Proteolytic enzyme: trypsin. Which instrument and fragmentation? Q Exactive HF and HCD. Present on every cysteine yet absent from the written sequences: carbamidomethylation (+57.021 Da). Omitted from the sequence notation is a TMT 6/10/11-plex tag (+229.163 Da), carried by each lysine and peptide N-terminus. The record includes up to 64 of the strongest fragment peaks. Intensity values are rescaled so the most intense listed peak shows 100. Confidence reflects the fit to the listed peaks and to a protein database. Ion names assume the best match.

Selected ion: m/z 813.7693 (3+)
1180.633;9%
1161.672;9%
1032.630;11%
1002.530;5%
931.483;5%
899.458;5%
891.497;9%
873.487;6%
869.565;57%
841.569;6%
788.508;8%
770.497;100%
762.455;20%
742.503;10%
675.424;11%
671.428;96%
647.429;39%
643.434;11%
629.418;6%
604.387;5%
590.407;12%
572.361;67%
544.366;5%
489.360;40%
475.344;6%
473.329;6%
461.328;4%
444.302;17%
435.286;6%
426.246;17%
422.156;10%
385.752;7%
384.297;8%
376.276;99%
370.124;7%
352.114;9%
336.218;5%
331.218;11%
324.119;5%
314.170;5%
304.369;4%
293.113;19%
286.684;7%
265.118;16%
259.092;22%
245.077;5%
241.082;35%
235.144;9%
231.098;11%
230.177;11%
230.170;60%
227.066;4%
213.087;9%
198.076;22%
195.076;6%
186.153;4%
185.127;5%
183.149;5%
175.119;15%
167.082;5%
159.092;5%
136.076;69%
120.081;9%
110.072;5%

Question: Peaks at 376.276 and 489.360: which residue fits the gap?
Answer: The gap amounts to 113.084; the matching residue is leucine or isoleucine (L/I) at residue mass 113.084.

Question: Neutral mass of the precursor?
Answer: (m/z − 1.00728) × 3 = 2438.286 Da.

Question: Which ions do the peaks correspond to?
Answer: {"136.076": "imm. Y", "227.066": "internal-ED-18", "230.170": "whole tag", "231.098": "internal-EE-28", "241.082": "internal-EE-18", "245.077": "internal-ED", "259.092": "internal-EE", "265.118": "internal-YE-28", "293.113": "internal-YE", "331.218": "b1", "376.276": "y1", "422.156": "internal-YEE", "444.302": "b2", "489.360": "y2", "544.366": "a3", "572.361": "b3", "590.407": "y3", "629.418": "y4-18", "643.434": "a4", "647.429": "y4", "671.428": "b4", "742.503": "a5", "762.455": "y5", "770.497": "b5", "841.569": "a6", "869.565": "b6", "873.487": "y6-18", "891.497": "y6", "1002.530": "y7-18", "1032.630": "b7", "1161.672": "b8"}

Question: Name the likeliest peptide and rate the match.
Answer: TLQVVVYEEEEEDGTLK [0.99]

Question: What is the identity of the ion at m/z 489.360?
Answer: The signal at m/z 489.360 is annotated y2: the last 2 residues (LK), charge 1+.

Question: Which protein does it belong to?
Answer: Sickle tail protein homolog (KIAA1217, Q5T5P2), residues 1599 to 1615.